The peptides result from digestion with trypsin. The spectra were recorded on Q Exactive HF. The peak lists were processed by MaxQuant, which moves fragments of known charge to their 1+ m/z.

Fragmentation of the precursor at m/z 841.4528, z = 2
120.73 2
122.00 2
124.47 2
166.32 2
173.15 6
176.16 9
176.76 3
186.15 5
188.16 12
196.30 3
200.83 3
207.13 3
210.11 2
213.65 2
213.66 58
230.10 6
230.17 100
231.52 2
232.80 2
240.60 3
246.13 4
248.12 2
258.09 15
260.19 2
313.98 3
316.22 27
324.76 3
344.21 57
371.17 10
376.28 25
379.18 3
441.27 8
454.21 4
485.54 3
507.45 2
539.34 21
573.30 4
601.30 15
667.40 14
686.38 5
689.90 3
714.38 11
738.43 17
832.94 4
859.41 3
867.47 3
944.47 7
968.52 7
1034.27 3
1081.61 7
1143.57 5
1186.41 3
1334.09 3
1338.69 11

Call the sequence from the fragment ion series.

The 2+ precursor at m/z 841.4528 corresponds to a neutral mass of 1680.891 Da.

y series read C-terminus first; origin at water plus a proton (19.018):
y1 376.28: +357.26 = K(+229.16)
y2 539.34: +163.06 = Y
y3 667.40: +128.06 = Q
y4 738.43: +71.03 = A
y5 867.47: +129.04 = E
y6 968.52: +101.05 = T
y7 1081.61: +113.09 = L/I
y9 1338.69: +257.08 = a gap, perhaps C(+57.02) + P
Step from the final y ion to the whole peptide (MH+): 343.21 = N with the terminal +229.16

From the N-terminus, the b series, with one proton (1.007) as its origin:
b1 344.21: +343.20 = N with the terminal +229.16
b2 441.27: +97.06 = P
b3 601.30: +160.03 = C(+57.02)
b4 714.38: +113.08 = L/I
b6 944.47: +230.09 = a gap, perhaps E + T, or M + V
b8 1143.57: +199.10 = a gap, perhaps A + Q
End of the b ladder to MH+ - H2O: 520.32 = a gap, perhaps K(+229.16) + Y

The matching peptide is [TMT6plex]-NPC[Carbamidomethyl]LTEAQYK[TMT6plex]; 1680.891 Da is its calculated mass. Note that the steps do not separate L from I.

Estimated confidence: 0.99
Assigned peaks:
mz,ion
230.10,PC[Carbamidomethyl]-CO internal
230.17,tag ion
258.09,PC[Carbamidomethyl] internal
316.22,a(1)
344.21,b(1)
371.17,PC[Carbamidomethyl]L internal
376.28,y(1)
441.27,b(2)
539.34,y(2)
573.30,a(3)
601.30,b(3)
667.40,y(3)
686.38,a(4)
714.38,b(4)
738.43,y(4)
832.94,precursor-NH3^2
867.47,y(5)
944.47,b(6)
968.52,y(6)
1081.61,y(7)
1143.57,b(8)
1338.69,y(9)